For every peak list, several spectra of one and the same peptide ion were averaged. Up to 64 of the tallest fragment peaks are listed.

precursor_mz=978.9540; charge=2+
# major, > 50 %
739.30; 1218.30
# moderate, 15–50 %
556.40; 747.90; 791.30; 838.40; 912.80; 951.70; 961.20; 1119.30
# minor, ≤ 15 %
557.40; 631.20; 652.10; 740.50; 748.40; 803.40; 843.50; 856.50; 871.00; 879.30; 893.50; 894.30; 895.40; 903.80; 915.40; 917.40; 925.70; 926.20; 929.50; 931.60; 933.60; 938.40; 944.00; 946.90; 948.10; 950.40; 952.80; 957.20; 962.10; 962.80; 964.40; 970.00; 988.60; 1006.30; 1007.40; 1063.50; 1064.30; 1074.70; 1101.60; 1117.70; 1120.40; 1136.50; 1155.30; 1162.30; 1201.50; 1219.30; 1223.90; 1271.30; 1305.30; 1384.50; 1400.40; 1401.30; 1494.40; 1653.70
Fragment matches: 631.20 (b6), 652.10 (y5), 739.30 (y6), 747.90 (y13++), 791.30 (y14++), 838.40 (y7), 970.00 (precursor-H2O++), 1006.30 (b9), 1007.40 (b9 isotope), 1119.30 (b10), 1120.40 (b10 isotope), 1218.30 (b11), 1219.30 (b11 isotope), 1305.30 (b12), 1494.40 (y13), 1653.70 (b15)
Possible identities:
  E(-18.01)TYSPAM(+15.99)DILVSSNFER: 99%
Mods: cyclisation to pyroglutamate on E1 and oxidation on M7
Formula: C85H129N21O30S
Monoisotopic mass: 1955.8935 Da
Matched intensity: 47%
Cleavages seen: 8 of 16
Protein: Threonine synthase (thrc, Q42598)
Location: 328-344
Organism: Schizosaccharomyces pombe

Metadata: Biological source: Schizosaccharomyces pombe. The fragments were produced by CID. Fragment masses are of low resolution, good to about 0.5 m/z.